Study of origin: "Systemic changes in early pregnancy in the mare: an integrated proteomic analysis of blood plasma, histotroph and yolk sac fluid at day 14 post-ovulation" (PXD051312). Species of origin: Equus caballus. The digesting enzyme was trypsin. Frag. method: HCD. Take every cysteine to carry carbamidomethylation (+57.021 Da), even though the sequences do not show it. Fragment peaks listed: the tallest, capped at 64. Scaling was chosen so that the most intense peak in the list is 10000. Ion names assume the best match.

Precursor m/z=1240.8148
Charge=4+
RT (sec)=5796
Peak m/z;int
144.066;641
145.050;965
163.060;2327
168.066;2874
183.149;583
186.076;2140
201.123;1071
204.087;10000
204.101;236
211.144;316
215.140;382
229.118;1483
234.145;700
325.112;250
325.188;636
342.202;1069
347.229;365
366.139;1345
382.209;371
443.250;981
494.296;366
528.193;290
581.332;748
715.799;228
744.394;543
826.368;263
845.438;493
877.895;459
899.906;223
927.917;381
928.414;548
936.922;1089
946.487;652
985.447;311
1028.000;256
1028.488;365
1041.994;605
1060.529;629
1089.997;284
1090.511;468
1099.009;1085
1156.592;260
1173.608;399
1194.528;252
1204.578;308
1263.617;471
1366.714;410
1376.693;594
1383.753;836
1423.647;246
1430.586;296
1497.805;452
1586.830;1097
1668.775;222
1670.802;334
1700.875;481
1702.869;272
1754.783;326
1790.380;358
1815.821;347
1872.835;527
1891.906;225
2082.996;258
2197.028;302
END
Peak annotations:
234.145 → y2 +SK
347.229 → y3 +L
494.296 → y4 +F
581.332 → y5 +S
744.394 → y6 +Y
845.438 → y7 +T
946.487 → y8 +T
1060.529 → y9 +N
1173.608 → y10 +L
1383.753 → y12 +PI
1497.805 → y13 +N
229.118 → b2 +DL
342.202 → b3 +L
443.250 → b4 +T
1194.528 → b10
1423.647 → b12 +TQ
1815.821 → b16
1872.835 → b17 +G
936.922 → b17²⁺
985.447 → b18²⁺ +P
2082.996 → b19 +I
1041.994 → b19²⁺
2197.028 → b20 +N
1099.009 → b20²⁺
1156.592 → y10-NH3
1366.714 → y12-NH3
826.368 → b15-NH3²⁺
899.906 → b16-NH3²⁺
927.917 → b17-H2O²⁺
928.414 → b17-NH3²⁺
1089.997 → b20-H2O²⁺
1090.511 → b20-NH3²⁺
201.123 → a2
144.066 → ox HexNAc fragment
168.066 → ox HexNAc-2H2O
186.076 → ox HexNAc-H2O
204.087 → ox HexNAc
366.139 → ox HexHexNAc
528.193 → ox Hex2HexNAc
1790.380 → Y0²⁺
1891.906 → Y1²⁺
183.149 → int. PI-CO
211.144 → int. PI
215.140 → int. LT
325.188 → int. PIN
382.209 → int. GPIN
Peptide: DLLTPCYHGHTQSGTFGPINPILN[Glycan:HexNAc2Hex6]TTYSFLSK with an M+2 precursor
How sure: fairly confident
Formula: C214H329N43O89S
Monoisotopic mass: 4957.2261 Da
Intensity explained: 80%
Bond coverage: 19 of 31
Source protein: Beta-hexosaminidase (HEXB, F6VE62)
Location: 285-316
Precursor neutral mass: 4959.230 Da (M+2 peak)